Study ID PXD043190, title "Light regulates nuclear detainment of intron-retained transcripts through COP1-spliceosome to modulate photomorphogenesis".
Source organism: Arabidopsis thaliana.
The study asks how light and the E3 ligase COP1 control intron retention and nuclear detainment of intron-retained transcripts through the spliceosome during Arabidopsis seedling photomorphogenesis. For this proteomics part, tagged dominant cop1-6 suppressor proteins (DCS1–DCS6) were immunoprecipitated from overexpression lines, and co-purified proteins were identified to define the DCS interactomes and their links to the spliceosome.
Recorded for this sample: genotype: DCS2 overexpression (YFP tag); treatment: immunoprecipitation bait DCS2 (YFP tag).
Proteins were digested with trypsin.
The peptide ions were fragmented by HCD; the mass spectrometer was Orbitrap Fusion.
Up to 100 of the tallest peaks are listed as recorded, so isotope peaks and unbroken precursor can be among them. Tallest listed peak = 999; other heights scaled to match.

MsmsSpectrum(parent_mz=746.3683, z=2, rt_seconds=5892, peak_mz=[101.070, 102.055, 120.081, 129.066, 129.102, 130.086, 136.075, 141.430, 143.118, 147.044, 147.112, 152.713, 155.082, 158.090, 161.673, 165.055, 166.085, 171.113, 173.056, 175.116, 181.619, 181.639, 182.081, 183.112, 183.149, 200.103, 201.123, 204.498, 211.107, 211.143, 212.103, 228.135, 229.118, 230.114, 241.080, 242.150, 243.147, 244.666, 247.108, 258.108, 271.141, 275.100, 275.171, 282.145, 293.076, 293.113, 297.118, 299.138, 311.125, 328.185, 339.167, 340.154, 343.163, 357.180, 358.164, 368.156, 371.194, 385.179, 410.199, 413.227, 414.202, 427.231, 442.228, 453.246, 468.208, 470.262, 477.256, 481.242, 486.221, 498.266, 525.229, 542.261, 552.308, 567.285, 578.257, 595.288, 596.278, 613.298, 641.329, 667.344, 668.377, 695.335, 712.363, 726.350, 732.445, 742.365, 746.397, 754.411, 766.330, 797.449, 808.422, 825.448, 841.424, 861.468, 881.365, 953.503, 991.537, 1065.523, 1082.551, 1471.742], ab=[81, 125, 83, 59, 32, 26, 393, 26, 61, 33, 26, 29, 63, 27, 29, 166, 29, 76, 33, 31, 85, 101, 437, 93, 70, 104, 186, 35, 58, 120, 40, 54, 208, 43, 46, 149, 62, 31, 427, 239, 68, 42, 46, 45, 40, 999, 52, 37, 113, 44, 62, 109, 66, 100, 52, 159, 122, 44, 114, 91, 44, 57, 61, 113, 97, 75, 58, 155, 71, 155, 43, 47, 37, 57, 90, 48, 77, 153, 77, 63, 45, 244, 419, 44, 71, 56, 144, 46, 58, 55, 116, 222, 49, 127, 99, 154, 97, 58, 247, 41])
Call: AGAANLDVIQEVEY (99%)
Monoisotopic mass: 1490.7253 Da
Precursor error: -2.2 ppm
Matched intensity: 62%
Bond coverage: 12 of 13
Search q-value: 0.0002
Measured neutral mass: 1490.722 Da
Specificity: one end was not made by the enzyme
Order not shown by the fragments: A1-G2
Ion assignments: y(2)-H2O+ 293.113; y(1)+ 182.081; b(8)+ 712.363; immonium Y 136.075; b(11)+ 1082.551; b(8)-NH3+ 695.335; internal-QE 258.108; b(9)+ 825.448; internal-LD 229.118; internal-LD-CO 201.123; b(5)-NH3+ 368.156; b(6)+ 498.266; b(6)-NH3+ 481.242; b(10)+ 953.503; b(7)+ 613.298; internal-IQ 242.150; immonium E 102.055; internal-IQE 371.194; b(9)-NH3+ 808.422; y(3)+ 410.199; y(2)+ 311.125; b(3)+ 200.103; internal-QEV 357.180; a(2)+ 101.070; b(7)-NH3+ 596.278; internal-VIQE 470.262; internal-QEVE 486.221; b(4)+ 271.141; internal-NLD 343.163; a(4)+ 243.147; internal-QEV-H2O 339.167; internal-NLDV 442.228; b(2)+ 129.066; b(11)-NH3+ 1065.523; a(9)+ 797.449; internal-NL 228.135; internal-EVE 358.164; b(7)-H2O+ 595.288; internal-ANLD 414.202; internal-LDV 328.185; b(5)+ 385.179; internal-QE-CO 230.114